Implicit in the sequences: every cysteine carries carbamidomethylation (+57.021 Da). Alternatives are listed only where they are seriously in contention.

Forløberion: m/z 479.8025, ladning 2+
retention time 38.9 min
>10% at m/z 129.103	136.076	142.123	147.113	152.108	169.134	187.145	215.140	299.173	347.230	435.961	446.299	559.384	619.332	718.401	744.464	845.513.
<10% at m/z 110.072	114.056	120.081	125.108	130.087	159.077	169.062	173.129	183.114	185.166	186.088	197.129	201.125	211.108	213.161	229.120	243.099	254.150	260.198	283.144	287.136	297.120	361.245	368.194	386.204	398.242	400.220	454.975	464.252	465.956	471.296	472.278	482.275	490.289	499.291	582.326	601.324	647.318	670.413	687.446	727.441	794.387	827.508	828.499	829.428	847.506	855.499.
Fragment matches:
147.113  y_1+
260.198  y_2+
347.230  y_3+
446.299  y_4+
559.384  y_5+
687.446  y_6+
744.464  y_7+
845.513  y_8+
215.140  b_2+
400.220  b_4+
129.103  y_1-H2O+
130.087  y_1-NH3+
670.413  y_6-NH3+
727.441  y_7-NH3+
827.508  y_8-H2O+
197.129  b_2-H2O+
254.150  b_3-H2O+
187.145  a_2+
159.077  internal-TG
173.129  internal-SL-CO
183.114  internal-SL-H2O
185.166  internal-LV-CO
186.088  internal-GQ
201.125  internal-SL
213.161  internal-LV
287.136  internal-TGQ
299.173  internal-GQL
398.242  internal-GQLV
Proposed sequence: LTGQLVSLK, 0.99
Mods: none; Theoretical neutral mass: 957.5859 Da; Precursor error: +4.8 ppm; Intensity explained: 67%; From protein: KICSTOR complex protein ITFG2 (ITFG2, Q969R8); Taxon: Homo sapiens; Measured neutral mass: 957.590 Da; Order taken from the database: none

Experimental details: The specimen is from Homo sapiens. Peptide fragmentation: HCD.